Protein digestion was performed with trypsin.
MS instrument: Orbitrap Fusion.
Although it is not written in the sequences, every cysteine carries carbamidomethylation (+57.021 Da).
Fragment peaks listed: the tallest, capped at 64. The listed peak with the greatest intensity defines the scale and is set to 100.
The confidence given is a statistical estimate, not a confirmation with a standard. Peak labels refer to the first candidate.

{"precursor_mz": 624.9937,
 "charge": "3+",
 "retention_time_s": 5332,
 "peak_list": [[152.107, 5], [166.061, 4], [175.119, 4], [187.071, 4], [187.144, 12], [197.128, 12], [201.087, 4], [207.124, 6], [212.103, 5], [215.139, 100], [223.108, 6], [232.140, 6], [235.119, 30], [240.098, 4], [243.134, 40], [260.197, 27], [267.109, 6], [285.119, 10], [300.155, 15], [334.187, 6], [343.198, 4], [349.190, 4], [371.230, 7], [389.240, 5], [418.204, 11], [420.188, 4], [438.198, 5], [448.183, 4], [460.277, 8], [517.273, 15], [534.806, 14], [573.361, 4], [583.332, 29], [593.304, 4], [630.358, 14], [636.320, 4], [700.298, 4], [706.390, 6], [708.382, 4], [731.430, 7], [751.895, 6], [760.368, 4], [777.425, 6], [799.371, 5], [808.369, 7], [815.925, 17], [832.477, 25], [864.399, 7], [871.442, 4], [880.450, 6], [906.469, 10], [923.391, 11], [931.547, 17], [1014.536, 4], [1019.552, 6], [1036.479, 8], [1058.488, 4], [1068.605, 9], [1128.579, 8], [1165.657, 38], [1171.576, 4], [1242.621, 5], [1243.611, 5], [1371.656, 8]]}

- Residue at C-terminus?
  K (lysine).

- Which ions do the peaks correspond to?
  260.20 y2 +LK; 389.24 y3 +E; 460.28 y4 +A; 573.36 y5 +L; 731.43 y7 +SA; 832.48 y8 +T; 931.55 y9 +V; 1068.61 y10 +H; 534.81 y10++; 1165.66 y11 +P; 583.33 y11++; 708.38 y13++ +SY; 751.90 y14++ +S; 815.93 y16++ +GA; 880.45 y17++ +E; 243.13 b2 +LE; 300.16 b3 +G; 371.23 y3-H2O; 871.44 y17-H2O++; 215.14 a2; 187.07 int. EG; 201.09 int. AE; 207.12 int. PH-CO; 235.12 int. PH; 334.19 int. PHV; 343.20 int. SALA; 593.30 int. PHVTSA

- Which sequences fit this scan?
  LEGASSYPHVTSALAELK, very high, 99%
Looks chimeric with: FTNVRVPAENILVGEGR/3 at m/z 624.34, with 175.12 y1; 232.14 y2; 418.20 y4; 517.27 y5; 630.36 y6; 1014.54 b9; 1128.58 b10